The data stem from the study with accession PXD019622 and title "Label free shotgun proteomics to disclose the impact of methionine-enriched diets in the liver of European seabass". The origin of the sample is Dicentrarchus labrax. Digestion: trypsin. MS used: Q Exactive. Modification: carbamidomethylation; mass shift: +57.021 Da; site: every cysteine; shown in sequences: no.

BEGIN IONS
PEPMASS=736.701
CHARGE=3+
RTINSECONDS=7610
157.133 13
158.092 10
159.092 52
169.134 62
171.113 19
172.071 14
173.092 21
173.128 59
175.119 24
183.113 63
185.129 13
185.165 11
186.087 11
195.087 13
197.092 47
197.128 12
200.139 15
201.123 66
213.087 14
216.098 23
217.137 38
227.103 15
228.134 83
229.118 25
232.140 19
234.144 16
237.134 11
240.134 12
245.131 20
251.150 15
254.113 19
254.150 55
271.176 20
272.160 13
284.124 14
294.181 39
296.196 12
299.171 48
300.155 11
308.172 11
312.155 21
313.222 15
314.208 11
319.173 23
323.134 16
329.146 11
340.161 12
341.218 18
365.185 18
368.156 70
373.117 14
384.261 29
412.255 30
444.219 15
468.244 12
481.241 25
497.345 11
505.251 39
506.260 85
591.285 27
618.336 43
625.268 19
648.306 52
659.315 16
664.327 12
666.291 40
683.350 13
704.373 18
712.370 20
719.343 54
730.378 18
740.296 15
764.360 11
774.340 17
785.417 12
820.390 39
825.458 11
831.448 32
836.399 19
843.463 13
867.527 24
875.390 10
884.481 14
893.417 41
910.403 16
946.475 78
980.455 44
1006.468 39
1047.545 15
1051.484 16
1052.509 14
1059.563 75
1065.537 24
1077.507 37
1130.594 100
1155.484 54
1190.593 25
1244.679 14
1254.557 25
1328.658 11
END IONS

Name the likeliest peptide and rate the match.
LMGVETVLVTNASGGICPDFK
How sure: highly likely
Competing matches: none in contention

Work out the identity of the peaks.
ion	m/z
a2	217.137
b2	245.131
y2	294.181
y4	506.260
y5	666.291
b7-H2O	712.370
b7	730.378
b8-H2O	825.458
y7	836.399
b8	843.463
y8	893.417
y9	980.455
y10	1051.484

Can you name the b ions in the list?
b2, b7 and b8.